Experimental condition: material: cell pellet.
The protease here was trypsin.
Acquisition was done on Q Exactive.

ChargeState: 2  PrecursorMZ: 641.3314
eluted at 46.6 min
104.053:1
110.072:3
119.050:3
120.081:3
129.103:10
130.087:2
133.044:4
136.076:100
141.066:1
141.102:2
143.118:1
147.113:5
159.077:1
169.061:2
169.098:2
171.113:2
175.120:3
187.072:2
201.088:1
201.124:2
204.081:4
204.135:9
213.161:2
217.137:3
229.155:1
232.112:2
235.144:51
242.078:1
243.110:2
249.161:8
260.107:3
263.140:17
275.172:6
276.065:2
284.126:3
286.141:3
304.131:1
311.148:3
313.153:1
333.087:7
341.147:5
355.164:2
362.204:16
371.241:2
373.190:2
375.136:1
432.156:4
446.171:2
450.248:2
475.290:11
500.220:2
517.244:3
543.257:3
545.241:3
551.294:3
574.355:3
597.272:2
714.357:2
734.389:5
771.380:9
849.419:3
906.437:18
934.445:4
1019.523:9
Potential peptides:
  VYLGDC[Carbamidomethyl]VLSAGK - 99%
Modifications: carbamidomethylation on C6
Elemental formula: C56H92N14O18S
Calculated monoisotopic mass: 1280.6435 Da
Error: +3.7 ppm
Intensity explained: 77%
Bond coverage: 10 of 11
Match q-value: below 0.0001
Source protein: Autotransporter domain-containing protein (HMPREF9195_01204, A0AA87NRW3)
Neutral mass: 1280.648 Da
Order not shown by the fragments: V1-Y2
Identified fragments:
129.103  y1-H2O
130.087  y1-NH3
133.044  immonium C(cam)
136.076  immonium Y
141.066  int SA-H2O
143.118  int LG-CO
147.113  y1
159.077  int SA
171.113  int LG
201.124  int LS
204.135  y2
213.161  int VL
232.112  int C[Carbamidomethyl]V-CO
235.144  a2
260.107  int C[Carbamidomethyl]V
263.140  b2
275.172  y3
276.065  int DC[Carbamidomethyl]
286.141  int LGD
333.087  int GDC[Carbamidomethyl]
362.204  y4
373.190  int C[Carbamidomethyl]VL
375.136  int DC[Carbamidomethyl]V
432.156  int GDC[Carbamidomethyl]V
446.171  int LGDC[Carbamidomethyl]
475.290  y5
574.355  y6
734.389  y7
849.419  y8
906.437  y9
1019.523  y10